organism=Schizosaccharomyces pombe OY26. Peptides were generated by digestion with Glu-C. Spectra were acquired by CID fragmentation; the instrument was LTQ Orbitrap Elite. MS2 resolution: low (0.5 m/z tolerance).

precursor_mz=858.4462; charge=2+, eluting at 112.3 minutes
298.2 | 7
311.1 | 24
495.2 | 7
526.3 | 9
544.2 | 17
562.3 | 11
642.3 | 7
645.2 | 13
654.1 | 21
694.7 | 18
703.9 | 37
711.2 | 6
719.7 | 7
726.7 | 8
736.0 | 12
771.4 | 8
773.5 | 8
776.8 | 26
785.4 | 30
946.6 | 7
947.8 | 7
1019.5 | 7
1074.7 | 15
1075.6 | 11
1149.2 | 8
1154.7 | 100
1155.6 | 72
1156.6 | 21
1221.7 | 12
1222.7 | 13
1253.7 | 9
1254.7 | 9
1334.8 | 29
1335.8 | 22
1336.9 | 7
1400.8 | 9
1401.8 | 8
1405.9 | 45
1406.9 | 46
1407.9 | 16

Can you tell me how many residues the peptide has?
It contains 14 residues.

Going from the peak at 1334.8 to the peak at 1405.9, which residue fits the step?
The gap equals 71.1 and corresponds to alanine (A), which has a residue mass of 71.0.

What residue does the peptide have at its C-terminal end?
Glutamate [E].

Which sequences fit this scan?
TTIFVPRMQFLAYE (confidence 0.99)

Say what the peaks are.
* 298.2 = b3-H2O
* 311.1 = y2
* 495.2 = y4
* 544.2 = b5-H2O
* 562.3 = b5
* 642.3 = y5
* 946.6 = b8
* 1074.7 = b9
* 1075.6 = b9 isotope
* 1154.7 = y9
* 1155.6 = y9 isotope
* 1221.7 = b10
* 1253.7 = y10
* 1334.8 = b11
* 1335.8 = b11 isotope
* 1400.8 = y11
* 1401.8 = y11 isotope
* 1405.9 = b12
* 1406.9 = b12 isotope

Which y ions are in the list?
y2, y4, y5, y9, y10 and y11.

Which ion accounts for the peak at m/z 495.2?
The signal at m/z 495.2 is annotated y4: the last 4 residues (LAYE), charge 1+.